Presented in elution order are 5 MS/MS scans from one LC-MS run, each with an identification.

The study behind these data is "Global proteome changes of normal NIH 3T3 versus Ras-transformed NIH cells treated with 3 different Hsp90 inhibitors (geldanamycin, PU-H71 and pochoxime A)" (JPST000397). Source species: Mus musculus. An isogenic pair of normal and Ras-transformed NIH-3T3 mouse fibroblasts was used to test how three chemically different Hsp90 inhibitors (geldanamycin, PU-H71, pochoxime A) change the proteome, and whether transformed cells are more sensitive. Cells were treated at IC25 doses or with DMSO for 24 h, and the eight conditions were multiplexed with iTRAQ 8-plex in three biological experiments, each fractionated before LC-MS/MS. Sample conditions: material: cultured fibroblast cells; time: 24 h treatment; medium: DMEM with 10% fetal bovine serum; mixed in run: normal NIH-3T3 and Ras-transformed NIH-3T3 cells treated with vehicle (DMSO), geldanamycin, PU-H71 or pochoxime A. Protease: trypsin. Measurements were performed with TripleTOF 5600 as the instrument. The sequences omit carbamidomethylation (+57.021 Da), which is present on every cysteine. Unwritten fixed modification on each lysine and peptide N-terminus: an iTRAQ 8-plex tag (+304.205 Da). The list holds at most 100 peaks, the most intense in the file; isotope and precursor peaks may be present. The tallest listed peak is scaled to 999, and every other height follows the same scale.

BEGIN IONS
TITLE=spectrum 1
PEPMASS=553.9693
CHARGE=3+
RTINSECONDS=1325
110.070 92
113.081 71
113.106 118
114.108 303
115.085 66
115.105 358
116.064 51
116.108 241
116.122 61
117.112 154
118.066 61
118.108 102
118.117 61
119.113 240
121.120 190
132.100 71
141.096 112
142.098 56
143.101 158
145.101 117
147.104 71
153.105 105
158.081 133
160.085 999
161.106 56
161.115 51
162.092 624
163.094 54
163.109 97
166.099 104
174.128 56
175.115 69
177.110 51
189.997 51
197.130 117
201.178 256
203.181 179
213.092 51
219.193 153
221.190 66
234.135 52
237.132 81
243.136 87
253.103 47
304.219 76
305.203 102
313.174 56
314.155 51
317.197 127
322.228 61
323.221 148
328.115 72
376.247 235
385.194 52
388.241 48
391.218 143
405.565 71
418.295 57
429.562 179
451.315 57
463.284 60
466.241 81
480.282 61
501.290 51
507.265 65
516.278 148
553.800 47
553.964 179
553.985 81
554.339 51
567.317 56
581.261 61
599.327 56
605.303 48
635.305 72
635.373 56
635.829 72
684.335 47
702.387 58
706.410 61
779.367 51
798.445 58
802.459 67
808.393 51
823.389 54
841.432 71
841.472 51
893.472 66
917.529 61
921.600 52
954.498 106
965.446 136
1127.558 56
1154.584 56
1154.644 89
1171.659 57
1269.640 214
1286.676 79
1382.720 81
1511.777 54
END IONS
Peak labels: 115.105 (tag reporter), 114.108 (tag reporter), 116.108 (tag reporter), 119.113 (tag reporter), 376.247 (b(1)), 1269.640 (b(9)-17), 121.120 (tag reporter), 553.964 (precursor(3+)), 117.112 (tag reporter), 113.106 (tag reporter), 954.498 (y(8)), 118.108 (tag reporter), 1154.644 (b(8)-17), 243.136 (y(2)-18), 1382.720 (b(10)-17), 1286.676 (b(9)), 132.100 (y(1)), 118.117 (tag reporter), 706.410 (b(4)), 116.122 (tag reporter), 480.282 (b(6)(2+)), 463.284 (b(2)), 1171.659 (b(8)), 1511.777 (b(11)-17)
Likeliest peptide: ASSRPRPDDLEI
Chance of being right: 0.90
Lower-ranked matches: none close
Calculated mass: 1658.8895 Da
Precursor mass error: -2.0 ppm
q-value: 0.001
From protein: Gap junction alpha-1 protein (Gja1, P23242)
Residues: 371-382
Protein's organism: Mus musculus

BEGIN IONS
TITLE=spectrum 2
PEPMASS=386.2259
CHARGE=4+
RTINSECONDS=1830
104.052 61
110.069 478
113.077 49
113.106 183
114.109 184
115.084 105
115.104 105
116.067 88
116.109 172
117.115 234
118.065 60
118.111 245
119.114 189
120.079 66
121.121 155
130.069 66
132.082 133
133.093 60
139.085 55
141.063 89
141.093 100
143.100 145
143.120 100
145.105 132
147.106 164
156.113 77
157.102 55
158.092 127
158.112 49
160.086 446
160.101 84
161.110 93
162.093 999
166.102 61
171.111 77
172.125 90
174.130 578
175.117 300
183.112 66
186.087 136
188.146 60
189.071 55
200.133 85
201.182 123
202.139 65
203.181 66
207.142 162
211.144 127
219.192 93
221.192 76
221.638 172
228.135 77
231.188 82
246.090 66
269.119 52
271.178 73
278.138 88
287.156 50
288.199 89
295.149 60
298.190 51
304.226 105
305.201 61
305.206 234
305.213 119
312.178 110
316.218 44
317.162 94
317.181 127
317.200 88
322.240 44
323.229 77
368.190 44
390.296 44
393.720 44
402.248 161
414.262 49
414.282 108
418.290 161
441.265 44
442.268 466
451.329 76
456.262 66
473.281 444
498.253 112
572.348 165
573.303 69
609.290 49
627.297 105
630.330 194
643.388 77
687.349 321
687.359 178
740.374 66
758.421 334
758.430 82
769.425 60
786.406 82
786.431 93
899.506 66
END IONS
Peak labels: 110.069 (immonium H), 442.268 (b(1)), 473.281 (y(4)), 758.421 (a(5)), 175.117 (y(1)), 118.111 (tag reporter), 117.115 (tag reporter), 630.330 (b(3)), 119.114 (tag reporter), 114.109 (tag reporter), 113.106 (tag reporter), 687.359 (b(4)), 116.109 (tag reporter), 221.638 (b(1)(2+)), 572.348 (y(5)), 402.248 (y(3)), 121.121 (tag reporter), 158.092 (y(1)-17), 305.213 (tag ion), 414.282 (a(1)), 115.104 (tag reporter), 786.431 (b(5)), 288.199 (y(2)), 643.388 (y(6)), 271.178 (y(2)-17), 573.303 (b(2)), 456.262 (y(4)-17), 899.506 (b(6)), 246.090 (internal MGG), 104.052 (immonium M), 287.156 (b(2)(2+)), 393.720 (b(5)(2+))
Likeliest peptide: HMGGVLAVANIR
Chance of being right: 0.99
Lower-ranked matches: none close
Calculated mass: 1540.8815 Da
Precursor mass error: -4.5 ppm
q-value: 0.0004
From protein: Prolyl endopeptidase (Prep, Q9QUR6)
Residues: 494-505
Protein's organism: Mus musculus

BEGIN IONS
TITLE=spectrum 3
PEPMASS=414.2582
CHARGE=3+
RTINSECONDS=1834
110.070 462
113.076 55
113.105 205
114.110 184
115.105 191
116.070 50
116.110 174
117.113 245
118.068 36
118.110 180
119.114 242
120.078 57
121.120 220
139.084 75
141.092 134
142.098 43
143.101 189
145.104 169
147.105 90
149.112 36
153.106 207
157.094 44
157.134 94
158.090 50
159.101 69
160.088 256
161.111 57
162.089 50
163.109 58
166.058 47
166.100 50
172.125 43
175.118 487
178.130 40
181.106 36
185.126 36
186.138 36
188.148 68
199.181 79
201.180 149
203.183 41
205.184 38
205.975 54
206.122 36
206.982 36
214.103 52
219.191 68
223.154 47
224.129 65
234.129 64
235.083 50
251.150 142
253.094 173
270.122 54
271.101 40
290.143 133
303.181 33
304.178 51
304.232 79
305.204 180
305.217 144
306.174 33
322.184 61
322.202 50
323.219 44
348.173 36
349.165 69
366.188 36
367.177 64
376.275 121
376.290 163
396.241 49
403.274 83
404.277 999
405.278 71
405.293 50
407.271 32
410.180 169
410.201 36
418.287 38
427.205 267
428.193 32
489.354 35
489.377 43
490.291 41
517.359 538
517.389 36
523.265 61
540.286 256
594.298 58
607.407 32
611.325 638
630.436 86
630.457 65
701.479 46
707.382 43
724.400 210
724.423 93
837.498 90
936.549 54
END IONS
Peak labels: 404.277 (b(1)), 611.325 (y(5)), 517.359 (b(2)), 175.118 (y(1)), 110.070 (immonium H), 427.205 (y(3)), 540.286 (y(4)), 117.113 (tag reporter), 119.114 (tag reporter), 121.120 (tag reporter), 724.400 (y(6)), 113.105 (tag reporter), 115.105 (tag reporter), 114.110 (tag reporter), 118.110 (tag reporter), 116.110 (tag reporter), 253.094 (internal HD), 410.180 (y(3)-17), 376.290 (a(1)), 251.150 (internal LH), 290.143 (y(2)), 157.134 (internal LA-28), 837.498 (y(7)), 405.278 (b(1) M+1), 630.457 (b(3)), 322.184 (internal ALH), 523.265 (y(4)-17), 594.298 (y(5)-17), 214.103 (y(3)(2+)), 158.090 (y(1)-17), 223.154 (internal LH-28), 701.479 (b(4)), 489.377 (a(2)), 707.382 (y(6)-17), 185.126 (internal LA)
Likeliest peptide: VLLALHDR
Chance of being right: 0.99
Lower-ranked matches: none close
Calculated mass: 1239.7606 Da
Precursor mass error: -6.3 ppm
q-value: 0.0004
From protein: Set1/Ash2 histone methyltransferase complex subunit ASH2 (Ash2l, Q91X20)
Residues: 376-383
Protein's organism: Mus musculus

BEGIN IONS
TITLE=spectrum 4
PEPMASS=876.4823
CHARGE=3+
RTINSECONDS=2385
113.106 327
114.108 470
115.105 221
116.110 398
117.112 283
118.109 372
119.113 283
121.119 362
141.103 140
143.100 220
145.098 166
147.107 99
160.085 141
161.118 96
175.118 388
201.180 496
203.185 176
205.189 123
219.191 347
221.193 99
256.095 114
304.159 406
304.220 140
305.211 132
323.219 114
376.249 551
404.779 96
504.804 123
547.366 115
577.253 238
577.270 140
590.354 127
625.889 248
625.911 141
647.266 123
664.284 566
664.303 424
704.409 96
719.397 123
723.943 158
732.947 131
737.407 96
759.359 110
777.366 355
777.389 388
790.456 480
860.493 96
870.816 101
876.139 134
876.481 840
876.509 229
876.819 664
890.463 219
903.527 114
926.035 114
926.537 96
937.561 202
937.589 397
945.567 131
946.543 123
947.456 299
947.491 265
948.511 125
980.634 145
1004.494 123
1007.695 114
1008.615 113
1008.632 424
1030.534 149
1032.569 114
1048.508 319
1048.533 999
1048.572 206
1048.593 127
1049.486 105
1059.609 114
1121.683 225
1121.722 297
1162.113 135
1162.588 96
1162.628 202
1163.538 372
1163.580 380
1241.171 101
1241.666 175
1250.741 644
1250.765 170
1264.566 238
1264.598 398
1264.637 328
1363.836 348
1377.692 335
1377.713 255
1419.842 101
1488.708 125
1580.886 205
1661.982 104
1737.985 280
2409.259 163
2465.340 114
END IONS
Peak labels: 1048.533 (y(10)), 876.481 (precursor(3+)), 876.819 (precursor(3+) M+1), 664.284 (y(6)), 376.249 (b(1)), 790.456 (b(9)(2+)), 114.108 (tag reporter), 1008.632 (b(4)), 304.159 (y(2)), 1264.598 (y(12)), 116.110 (tag reporter), 937.589 (b(3)), 175.118 (y(1)), 118.109 (tag reporter), 1163.538 (y(11)), 121.119 (tag reporter), 777.366 (y(7)), 1363.836 (b(7)), 1377.692 (y(13)), 113.106 (tag reporter), 1121.722 (b(5)), 117.112 (tag reporter), 119.113 (tag reporter), 1737.985 (b(11)), 947.491 (y(9)), 625.889 (b(6)(2+)), 577.253 (y(5)), 115.105 (tag reporter), 890.463 (y(8)), 1250.765 (b(6)), 723.943 (b(8)-18(2+)), 1030.534 (y(10)-18), 980.634 (a(4)), 305.211 (tag ion), 732.947 (b(8)(2+)), 1488.708 (y(14)-18), 647.266 (y(6)-17), 926.035 (b(12)(2+)), 759.359 (y(7)-18), 870.816 (precursor-17(3+)), 404.779 (b(2)(2+)), 860.493 (b(11)-18(2+)), 926.537 (b(12)(2+) M+1)
Likeliest peptide: AKEALELTDTGLLSGSEER
Chance of being right: 0.99
Lower-ranked matches: none close
Calculated mass: 2626.4275 Da
Precursor mass error: -0.9 ppm
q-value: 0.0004
From protein: Cytoplasmic dynein 1 heavy chain 1 (Dync1h1, Q9JHU4)
Residues: 1298-1316
Protein's organism: Mus musculus

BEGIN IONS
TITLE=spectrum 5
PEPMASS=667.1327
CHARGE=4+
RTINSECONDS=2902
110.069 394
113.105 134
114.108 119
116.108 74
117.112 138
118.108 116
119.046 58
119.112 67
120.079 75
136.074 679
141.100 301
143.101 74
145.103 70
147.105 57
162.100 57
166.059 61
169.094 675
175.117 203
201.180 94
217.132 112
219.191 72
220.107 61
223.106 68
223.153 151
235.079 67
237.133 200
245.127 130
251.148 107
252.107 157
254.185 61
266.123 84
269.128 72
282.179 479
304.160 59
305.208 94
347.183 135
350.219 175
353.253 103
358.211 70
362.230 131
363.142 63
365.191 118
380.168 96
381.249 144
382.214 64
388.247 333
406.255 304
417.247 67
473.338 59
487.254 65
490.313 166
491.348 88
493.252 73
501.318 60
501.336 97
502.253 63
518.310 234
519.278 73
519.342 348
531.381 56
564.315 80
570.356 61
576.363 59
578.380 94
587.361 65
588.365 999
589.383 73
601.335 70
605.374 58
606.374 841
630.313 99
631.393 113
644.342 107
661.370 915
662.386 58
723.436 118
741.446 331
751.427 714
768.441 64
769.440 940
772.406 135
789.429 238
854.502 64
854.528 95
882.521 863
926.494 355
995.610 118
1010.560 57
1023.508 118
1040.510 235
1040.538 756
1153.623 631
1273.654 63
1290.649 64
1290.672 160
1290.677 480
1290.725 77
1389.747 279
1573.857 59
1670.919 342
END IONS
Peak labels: 588.365 (b(3)-18), 769.440 (b(4)), 661.370 (y(5)), 882.521 (b(5)), 606.374 (b(3)), 1040.538 (y(8)), 751.427 (b(4)-18), 136.074 (immonium Y), 1153.623 (y(9)), 282.179 (internal LPA), 110.069 (immonium H), 926.494 (y(7)), 519.342 (b(2)), 1670.919 (y(14)), 741.446 (a(4)), 406.255 (b(1)), 1389.747 (y(11)), 789.429 (y(6)), 518.310 (internal PAIVH), 175.117 (y(1)), 237.133 (internal VH), 350.219 (internal IVH), 1290.672 (y(10)), 252.107 (internal NH), 381.249 (internal PAIV), 117.112 (tag reporter), 772.406 (y(6)-17), 113.105 (tag reporter), 245.127 (internal PF), 114.108 (tag reporter), 365.191 (internal HIN), 995.610 (b(6)), 1023.508 (y(8)-17), 118.108 (tag reporter), 631.393 (internal PAIVHI), 217.132 (internal PF-28), 644.342 (y(5)-17), 501.336 (b(2)-18), 380.168 (internal NHQ), 854.528 (a(5)), 578.380 (a(3)), 491.348 (a(2)), 266.123 (internal HQ), 564.315 (y(4)), 116.108 (tag reporter), 493.252 (internal INHQ), 358.211 (internal PFL), 119.112 (tag reporter), 417.247 (y(3)), 487.254 (internal PFLE), 502.253 (internal HINH), 1273.654 (y(10)-17), 304.160 (y(2)), 1573.857 (y(13))
Likeliest peptide: TLSYLLPAIVHINHQPFLER
Chance of being right: 0.99
Lower-ranked matches: none close
Calculated mass: 2664.5058 Da
Precursor mass error: -1.6 ppm
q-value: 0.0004